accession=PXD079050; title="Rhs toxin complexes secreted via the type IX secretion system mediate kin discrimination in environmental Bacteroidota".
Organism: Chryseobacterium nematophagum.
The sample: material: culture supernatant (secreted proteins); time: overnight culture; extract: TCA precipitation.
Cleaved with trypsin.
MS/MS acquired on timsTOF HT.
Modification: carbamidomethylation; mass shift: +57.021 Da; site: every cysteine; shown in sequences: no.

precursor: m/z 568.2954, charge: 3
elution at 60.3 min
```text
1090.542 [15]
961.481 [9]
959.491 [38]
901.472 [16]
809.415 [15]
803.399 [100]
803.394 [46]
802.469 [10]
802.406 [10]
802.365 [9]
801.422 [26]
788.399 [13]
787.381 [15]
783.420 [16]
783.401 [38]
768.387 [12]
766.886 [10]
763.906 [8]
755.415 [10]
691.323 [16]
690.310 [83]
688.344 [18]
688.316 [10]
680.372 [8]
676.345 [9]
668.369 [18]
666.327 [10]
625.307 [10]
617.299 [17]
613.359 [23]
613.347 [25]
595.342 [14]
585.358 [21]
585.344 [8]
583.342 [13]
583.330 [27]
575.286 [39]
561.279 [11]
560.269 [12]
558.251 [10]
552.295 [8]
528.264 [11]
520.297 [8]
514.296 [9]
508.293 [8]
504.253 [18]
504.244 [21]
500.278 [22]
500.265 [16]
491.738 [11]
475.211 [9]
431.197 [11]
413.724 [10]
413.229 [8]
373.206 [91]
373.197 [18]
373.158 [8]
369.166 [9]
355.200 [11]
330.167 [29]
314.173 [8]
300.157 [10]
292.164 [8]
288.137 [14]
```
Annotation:
internal-VMG: 288.137
internal-LDA: 300.157
internal-TLD: 330.167
y3-H2O: 355.200
y3: 373.206
internal-LDAM: 431.197
y4: 504.253
b5: 514.296
y5-NH3: 558.251
y5: 575.286
b6-H2O: 595.342
b6: 613.359
y6: 690.310
b8-H2O: 783.401
b8: 801.422
y7: 803.399
y9: 959.491
y10: 1090.542
Matches: {"IATLDVMGVLDAMPEK": "near certain"}
Modifications: none | Formula: C74H127N17O24S2 | Calculated mass: 1701.8681 Da | Precursor mass error: -2.2 ppm | Explained intensity: 49% | Bond coverage: 9 of 15 | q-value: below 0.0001